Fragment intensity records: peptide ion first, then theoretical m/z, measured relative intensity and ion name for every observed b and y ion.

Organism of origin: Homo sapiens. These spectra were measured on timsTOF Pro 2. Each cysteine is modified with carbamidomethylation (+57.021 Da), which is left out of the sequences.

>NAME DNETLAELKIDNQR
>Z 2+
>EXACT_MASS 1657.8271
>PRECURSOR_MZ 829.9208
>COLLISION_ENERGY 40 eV
m/z	相対強度	帰属
303.178	39	y2
359.120	64	b3
460.167	40	b4
532.247	43	y4
573.251	27	b5
644.289	31	b6
645.331	100	y5
773.331	47	b7
773.426	33	y6
886.415	33	b8
886.510	46	y7
1015.553	32	y8
1086.590	41	y9
1127.594	51	b10
1199.674	32	y10
1300.722	7	y11

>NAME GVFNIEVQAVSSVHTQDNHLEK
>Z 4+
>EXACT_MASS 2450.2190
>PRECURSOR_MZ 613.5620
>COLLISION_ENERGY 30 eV
m/z	相対強度	帰属
276.155	17	y2
304.166	13	b3
389.239	40	y3
418.208	16	b4
442.217	23	y7(2+)
526.298	12	y4
531.293	14	b5
561.270	18	y9(2+)
610.805	31	y10(2+)
640.341	27	y5
654.321	23	y11(2+)
660.335	6	b6
697.837	100	y12(2+)
747.371	38	y13(2+)
755.368	19	y6
759.404	23	b7
782.889	100	y14(2+)
784.907	18	b15(2+)
846.919	64	y15(2+)
883.427	16	y7
887.462	15	b8
896.453	17	y16(2+)
958.499	15	b9
960.974	17	y17(2+)
984.474	32	y8
1017.516	28	y18(2+)
1121.533	13	y9
1220.602	7	y10
1394.666	15	y12

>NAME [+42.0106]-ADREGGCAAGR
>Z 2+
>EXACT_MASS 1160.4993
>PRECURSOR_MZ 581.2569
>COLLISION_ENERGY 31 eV
m/z	相対強度	帰属
374.215	39	y4
385.183	74	b3
514.226	100	b4
534.245	59	y5
571.247	96	b5
591.267	66	y6
628.269	23	b6
648.288	69	y7
777.331	55	y8
788.299	29	b7
859.336	39	b8
930.373	41	b9
987.395	18	b10

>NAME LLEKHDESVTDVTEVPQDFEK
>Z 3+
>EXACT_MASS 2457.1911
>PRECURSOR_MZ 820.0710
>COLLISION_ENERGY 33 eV
m/z	相対強度	帰属
276.155	31	y2
382.185	25	y6(2+)
423.224	17	y3
526.275	32	b9(2+)
538.251	38	y4
546.764	31	y9(2+)
576.798	25	b10(2+)
596.298	24	y10(2+)
634.312	58	b11(2+)
666.309	13	y5
683.846	29	b12(2+)
704.336	23	y12(2+)
734.370	27	b13(2+)
736.399	13	b6
763.362	100	y6
797.386	25	y14(2+)
798.891	36	b14(2+)
848.425	50	b15(2+)
862.430	48	y7
865.441	10	b7
952.473	18	b8
991.473	16	y8
1051.542	22	b9
1051.997	22	y18(2+)
1092.029	18	b19(2+)
1092.521	26	y9
1116.519	14	y19(2+)
1152.589	8	b10
1191.589	8	y10
1306.616	16	y11
1366.685	18	b12
1407.664	14	y12
1596.775	19	b14

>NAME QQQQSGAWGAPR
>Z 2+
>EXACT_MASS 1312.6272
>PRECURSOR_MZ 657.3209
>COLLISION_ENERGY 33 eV
m/z	相対強度	帰属
257.124	30	b2
272.172	44	y2
343.209	37	y3
385.183	35	b3
400.230	83	y4
513.242	20	b4
586.310	46	y5
600.274	14	b5
657.295	47	b6
657.347	50	y6
714.368	39	y7
728.332	19	b7
801.400	100	y8
914.411	13	b8
929.459	58	y9
1042.470	29	b10
1057.517	39	y10
1185.576	17	y11

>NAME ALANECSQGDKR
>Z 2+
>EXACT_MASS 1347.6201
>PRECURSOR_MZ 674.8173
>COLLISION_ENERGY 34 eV
m/z	相対強度	帰属
303.214	47	y2
370.208	28	b4
418.241	18	y3
475.262	37	y4
499.251	32	b5
603.321	31	y5
659.282	5	b6
690.353	85	y6
746.314	23	b7
850.384	100	y7
874.372	37	b8
979.426	23	y8
1046.421	11	b10
1093.469	29	y9
1164.506	22	y10

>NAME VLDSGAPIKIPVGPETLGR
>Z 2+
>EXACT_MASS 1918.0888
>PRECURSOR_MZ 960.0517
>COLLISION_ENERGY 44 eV
m/z	相対強度	帰属
472.240	68	b5
543.277	67	b6
828.457	43	y8
881.509	47	b9
925.510	83	y9
994.593	100	b10
1038.594	43	y10
1279.773	72	y12

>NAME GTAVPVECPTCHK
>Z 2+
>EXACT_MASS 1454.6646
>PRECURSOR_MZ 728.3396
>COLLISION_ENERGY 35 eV
m/z	相対強度	帰属
284.172	50	y2
642.303	100	y5
931.376	34	y7
1030.444	33	y8
1127.497	34	y9
1226.566	10	y10

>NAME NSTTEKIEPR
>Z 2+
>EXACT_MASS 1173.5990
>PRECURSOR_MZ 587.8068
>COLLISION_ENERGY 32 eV
m/z	相対強度	帰属
303.130	71	b3
514.298	8	y4
642.393	82	y5
771.436	61	y6
774.399	100	b7
872.484	43	y7
903.442	49	b8
973.531	47	y8

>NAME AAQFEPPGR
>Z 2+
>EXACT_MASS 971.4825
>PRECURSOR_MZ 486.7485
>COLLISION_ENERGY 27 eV
m/z	相対強度	帰属
232.140	5	y2
271.140	8	b3
329.193	8	y3
418.208	15	b4
426.246	100	y4
547.251	4	b5
555.289	24	y5
702.357	65	y6
830.416	25	y7
901.453	7	y8

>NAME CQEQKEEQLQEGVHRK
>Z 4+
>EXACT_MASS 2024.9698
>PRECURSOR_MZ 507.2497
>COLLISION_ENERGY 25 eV
m/z	相対強度	帰属
270.174	38	y4(2+)
289.096	27	b2
298.685	31	y5(2+)
303.214	25	y2
337.650	20	b5(2+)
363.206	19	y6(2+)
402.171	38	b6(2+)
418.139	18	b3
427.236	28	y7(2+)
440.273	58	y3
466.693	20	b7(2+)
483.778	34	y8(2+)
530.722	23	b8(2+)
539.341	24	y4
546.198	39	b4
547.807	19	y9(2+)
587.264	16	b9(2+)
596.363	100	y5
612.328	7	y10(2+)
674.293	18	b5
676.849	53	y11(2+)
725.405	78	y6
740.897	3	y12(2+)
804.926	13	y13(2+)
853.464	39	y7
932.378	25	b7
966.548	18	y8
1060.436	3	b8
1223.649	13	y10

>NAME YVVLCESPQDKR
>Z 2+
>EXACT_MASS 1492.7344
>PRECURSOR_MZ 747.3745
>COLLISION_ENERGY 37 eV
m/z	相対強度	帰属
263.139	67	b2
303.214	39	y2
362.207	29	b3
475.292	65	b4
635.322	49	b5
643.352	51	y5
730.384	35	y6
764.365	16	b6
859.427	100	y7
1019.457	38	y8
1132.542	15	y9
1231.610	7	y10

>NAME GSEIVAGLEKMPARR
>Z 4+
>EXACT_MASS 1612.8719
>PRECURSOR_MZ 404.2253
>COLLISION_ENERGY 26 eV
m/z	相対強度	帰属
315.679	44	y5(2+)
379.726	47	y6(2+)
444.248	82	y7(2+)
492.772	44	b10(2+)
499.310	38	y4
529.300	100	y9(2+)
564.819	41	y10(2+)
614.314	33	b7
614.353	28	y11(2+)
630.350	20	y5
758.445	46	y6
887.488	23	y7
1057.594	52	y9